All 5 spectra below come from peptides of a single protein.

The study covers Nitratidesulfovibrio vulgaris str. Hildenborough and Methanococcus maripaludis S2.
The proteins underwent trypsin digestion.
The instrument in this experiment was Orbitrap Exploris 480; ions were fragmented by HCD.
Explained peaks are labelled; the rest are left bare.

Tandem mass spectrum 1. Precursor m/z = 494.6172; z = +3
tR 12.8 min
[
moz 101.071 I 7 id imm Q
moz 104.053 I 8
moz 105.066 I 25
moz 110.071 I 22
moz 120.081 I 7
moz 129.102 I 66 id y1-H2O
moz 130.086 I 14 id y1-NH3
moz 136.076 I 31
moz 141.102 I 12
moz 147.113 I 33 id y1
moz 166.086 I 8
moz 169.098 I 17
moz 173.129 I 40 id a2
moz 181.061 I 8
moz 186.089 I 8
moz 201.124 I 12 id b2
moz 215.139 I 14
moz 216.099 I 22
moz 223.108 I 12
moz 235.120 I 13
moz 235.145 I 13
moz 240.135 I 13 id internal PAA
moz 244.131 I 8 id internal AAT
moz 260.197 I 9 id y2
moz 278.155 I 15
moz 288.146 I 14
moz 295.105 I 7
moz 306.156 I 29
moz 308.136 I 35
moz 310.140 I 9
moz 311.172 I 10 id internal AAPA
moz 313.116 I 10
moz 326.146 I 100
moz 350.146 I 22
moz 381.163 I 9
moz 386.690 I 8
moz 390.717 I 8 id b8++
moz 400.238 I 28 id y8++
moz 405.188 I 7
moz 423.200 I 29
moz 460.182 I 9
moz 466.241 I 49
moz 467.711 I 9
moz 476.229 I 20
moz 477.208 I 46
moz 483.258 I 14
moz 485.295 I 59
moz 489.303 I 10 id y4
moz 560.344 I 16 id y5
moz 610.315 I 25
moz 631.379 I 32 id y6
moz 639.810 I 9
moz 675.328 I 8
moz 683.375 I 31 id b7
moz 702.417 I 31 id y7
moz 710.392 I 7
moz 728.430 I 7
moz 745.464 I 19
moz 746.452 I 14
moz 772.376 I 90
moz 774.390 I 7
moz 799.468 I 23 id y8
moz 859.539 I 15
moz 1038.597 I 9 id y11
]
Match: TVDKPAAPAAATQLK, 0.99

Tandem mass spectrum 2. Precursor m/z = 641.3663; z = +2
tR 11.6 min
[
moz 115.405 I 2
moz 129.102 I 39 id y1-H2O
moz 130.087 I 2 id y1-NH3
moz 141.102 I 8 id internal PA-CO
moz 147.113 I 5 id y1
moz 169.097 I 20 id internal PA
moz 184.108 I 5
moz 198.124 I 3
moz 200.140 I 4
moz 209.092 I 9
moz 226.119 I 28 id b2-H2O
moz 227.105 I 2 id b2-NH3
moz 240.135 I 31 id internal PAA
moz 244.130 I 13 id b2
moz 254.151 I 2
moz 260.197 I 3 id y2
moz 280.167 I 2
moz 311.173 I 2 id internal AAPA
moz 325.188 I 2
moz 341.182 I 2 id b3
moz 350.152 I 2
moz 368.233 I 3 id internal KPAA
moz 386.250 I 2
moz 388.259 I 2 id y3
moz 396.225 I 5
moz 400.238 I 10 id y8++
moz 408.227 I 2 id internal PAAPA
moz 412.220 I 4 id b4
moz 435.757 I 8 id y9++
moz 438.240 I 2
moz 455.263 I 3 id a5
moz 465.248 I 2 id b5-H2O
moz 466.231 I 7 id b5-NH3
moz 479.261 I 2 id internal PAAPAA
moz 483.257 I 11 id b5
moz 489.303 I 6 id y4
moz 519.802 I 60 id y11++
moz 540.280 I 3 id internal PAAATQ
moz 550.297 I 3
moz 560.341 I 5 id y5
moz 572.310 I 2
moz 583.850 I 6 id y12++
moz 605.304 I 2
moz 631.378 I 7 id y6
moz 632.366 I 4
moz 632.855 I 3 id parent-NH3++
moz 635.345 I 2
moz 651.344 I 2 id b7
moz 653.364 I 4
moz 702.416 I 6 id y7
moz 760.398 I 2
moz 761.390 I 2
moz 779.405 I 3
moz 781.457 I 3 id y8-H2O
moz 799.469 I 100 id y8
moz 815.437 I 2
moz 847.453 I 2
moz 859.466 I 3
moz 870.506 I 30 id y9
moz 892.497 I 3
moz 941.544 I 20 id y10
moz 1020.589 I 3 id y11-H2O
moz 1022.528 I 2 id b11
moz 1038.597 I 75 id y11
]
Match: DKPAAPAAATQLK, 0.99

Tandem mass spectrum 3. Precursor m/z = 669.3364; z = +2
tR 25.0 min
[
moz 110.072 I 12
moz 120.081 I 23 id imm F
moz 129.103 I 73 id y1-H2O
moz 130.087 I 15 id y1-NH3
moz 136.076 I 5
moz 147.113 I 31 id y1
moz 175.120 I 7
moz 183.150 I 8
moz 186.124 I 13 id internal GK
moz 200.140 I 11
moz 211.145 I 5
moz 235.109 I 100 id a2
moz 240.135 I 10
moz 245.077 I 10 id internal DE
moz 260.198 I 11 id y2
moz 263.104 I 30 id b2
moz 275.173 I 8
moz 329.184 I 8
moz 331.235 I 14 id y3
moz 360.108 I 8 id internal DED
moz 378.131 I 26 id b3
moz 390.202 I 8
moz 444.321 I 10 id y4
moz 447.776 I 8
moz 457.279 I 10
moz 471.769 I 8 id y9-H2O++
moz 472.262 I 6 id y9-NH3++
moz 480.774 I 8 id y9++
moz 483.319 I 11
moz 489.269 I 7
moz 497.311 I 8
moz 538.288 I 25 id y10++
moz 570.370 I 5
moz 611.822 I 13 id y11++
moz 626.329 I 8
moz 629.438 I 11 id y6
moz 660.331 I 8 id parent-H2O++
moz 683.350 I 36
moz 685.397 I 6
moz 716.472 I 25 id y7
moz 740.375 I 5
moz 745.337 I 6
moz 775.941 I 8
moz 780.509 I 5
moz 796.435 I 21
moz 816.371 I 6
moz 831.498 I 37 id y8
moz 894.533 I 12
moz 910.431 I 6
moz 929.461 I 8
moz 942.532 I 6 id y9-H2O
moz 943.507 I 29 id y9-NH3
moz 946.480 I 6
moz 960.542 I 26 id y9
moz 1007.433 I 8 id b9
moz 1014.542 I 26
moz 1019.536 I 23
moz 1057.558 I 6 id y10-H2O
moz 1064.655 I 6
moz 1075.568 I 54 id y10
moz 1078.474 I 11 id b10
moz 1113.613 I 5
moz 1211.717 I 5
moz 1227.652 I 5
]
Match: DFDEDSGKIALK, 0.99

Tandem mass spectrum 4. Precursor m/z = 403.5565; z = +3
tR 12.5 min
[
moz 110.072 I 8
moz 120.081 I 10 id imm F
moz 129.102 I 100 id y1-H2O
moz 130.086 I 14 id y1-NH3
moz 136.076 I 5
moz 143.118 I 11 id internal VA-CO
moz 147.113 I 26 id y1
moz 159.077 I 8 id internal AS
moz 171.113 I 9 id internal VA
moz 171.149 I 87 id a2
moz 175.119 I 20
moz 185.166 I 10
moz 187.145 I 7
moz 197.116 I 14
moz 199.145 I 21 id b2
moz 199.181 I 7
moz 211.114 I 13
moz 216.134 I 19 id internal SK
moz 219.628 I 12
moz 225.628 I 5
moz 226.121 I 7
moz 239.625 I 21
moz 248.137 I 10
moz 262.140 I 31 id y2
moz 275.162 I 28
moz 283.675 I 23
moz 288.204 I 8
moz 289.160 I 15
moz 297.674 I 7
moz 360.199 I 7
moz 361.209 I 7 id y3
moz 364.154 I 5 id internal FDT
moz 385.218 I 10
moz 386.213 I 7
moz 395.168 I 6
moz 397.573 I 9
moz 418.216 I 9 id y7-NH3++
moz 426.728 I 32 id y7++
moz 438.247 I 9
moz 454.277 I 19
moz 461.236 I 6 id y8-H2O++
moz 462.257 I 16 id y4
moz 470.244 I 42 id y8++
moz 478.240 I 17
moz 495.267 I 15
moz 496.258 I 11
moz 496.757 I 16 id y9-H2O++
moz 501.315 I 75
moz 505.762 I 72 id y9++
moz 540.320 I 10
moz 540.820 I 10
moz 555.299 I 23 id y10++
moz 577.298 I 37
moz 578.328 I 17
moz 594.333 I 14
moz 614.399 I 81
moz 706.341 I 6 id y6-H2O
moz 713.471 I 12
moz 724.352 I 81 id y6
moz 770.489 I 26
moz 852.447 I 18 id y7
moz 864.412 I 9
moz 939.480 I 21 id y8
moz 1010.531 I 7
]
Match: VVASKFDTVDK, 0.99

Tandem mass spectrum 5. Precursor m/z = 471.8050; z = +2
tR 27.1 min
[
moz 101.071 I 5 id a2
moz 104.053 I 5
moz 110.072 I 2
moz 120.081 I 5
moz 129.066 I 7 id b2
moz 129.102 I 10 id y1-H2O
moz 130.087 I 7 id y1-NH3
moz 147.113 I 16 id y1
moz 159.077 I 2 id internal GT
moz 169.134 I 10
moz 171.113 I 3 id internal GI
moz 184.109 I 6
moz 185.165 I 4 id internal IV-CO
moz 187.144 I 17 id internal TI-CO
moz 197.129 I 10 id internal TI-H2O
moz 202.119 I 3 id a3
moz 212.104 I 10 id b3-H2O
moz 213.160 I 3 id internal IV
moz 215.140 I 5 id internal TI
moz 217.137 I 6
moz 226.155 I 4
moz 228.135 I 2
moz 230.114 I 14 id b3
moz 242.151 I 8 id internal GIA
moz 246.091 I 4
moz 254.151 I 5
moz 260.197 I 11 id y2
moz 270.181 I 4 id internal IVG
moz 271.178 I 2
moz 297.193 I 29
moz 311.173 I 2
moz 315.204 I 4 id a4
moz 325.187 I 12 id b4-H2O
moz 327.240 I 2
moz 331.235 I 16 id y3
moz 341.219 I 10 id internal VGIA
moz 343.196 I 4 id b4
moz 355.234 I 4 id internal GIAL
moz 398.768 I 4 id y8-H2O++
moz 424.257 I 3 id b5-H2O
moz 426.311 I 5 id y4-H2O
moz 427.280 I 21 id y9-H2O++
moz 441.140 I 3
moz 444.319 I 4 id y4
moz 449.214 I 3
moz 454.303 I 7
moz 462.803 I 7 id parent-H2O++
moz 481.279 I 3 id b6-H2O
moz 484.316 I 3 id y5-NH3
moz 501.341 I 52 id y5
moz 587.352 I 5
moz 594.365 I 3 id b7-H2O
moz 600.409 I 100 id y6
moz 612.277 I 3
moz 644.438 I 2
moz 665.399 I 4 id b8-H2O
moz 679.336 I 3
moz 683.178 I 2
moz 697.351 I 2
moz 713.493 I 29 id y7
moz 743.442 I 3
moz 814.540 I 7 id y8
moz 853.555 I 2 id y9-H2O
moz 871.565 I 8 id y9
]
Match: AGTIVGIALK, 0.99

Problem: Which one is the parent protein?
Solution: S-layer protein (slp, Q6M088, Methanococcus maripaludis).

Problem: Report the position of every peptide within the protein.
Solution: VVASKFDTVDK (320-330), TVDKPAAPAAATQLK (327-341), DKPAAPAAATQLK (329-341), AGTIVGIALK (407-416), DFDEDSGKIALK (440-451).

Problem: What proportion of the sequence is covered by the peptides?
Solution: 8% of the protein: 44 of 575 residues.